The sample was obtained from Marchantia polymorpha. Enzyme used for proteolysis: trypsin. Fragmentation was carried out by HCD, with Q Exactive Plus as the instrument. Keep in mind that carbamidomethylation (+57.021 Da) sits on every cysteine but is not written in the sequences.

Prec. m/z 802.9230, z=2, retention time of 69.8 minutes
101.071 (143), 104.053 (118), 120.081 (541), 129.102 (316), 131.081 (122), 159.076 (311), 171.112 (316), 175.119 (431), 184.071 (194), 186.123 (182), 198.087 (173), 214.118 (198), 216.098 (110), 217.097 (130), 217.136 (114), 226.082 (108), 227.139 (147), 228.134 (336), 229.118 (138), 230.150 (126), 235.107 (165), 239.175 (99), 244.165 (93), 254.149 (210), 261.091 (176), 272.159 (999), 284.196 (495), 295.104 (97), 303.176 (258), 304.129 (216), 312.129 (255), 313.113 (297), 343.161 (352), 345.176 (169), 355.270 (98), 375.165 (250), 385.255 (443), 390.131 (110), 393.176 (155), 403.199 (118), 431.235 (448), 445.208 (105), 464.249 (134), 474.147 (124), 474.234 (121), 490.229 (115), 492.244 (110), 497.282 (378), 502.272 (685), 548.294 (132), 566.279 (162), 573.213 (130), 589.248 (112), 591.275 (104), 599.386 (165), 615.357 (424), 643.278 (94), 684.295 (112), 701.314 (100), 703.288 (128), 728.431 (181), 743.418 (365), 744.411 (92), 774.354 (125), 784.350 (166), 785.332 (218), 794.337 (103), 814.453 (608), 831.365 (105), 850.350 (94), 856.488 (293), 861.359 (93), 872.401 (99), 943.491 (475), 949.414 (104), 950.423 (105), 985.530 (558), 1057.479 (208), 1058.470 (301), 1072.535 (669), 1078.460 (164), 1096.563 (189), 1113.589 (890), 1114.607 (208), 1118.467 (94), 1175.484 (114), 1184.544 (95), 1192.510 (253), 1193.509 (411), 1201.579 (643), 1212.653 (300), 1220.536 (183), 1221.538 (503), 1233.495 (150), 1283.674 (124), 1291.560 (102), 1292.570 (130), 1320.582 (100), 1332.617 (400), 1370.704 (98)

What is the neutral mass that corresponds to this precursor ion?
Take the m/z, subtract 1.00728, multiply what remains by 2, and you get 1603.831 Da.

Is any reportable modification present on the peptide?
No reportable modification.

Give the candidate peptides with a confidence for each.
FSSAVQEQETILPR
Confidence in the match: probable

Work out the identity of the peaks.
{"101.071": "Q immonium", "120.081": "F immonium", "175.119": "y1", "217.097": "b2-H2O", "235.107": "b2", "304.129": "b3-H2O", "345.176": "internal SSAV", "375.165": "b4-H2O", "385.255": "y3", "393.176": "b4", "464.249": "a5", "474.234": "b5-H2O", "492.244": "b5", "548.294": "y9-H2O++", "599.386": "y5", "728.431": "y6", "856.488": "y7", "985.530": "y8", "1096.563": "y9-NH3", "1113.589": "y9", "1212.653": "y10"}

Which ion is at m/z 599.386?
The signal at m/z 599.386 is annotated y5: the last 5 residues (TILPR), charge 1+.

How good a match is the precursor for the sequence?
Against the calculated m/z of 802.9176, the error is +6.8 ppm.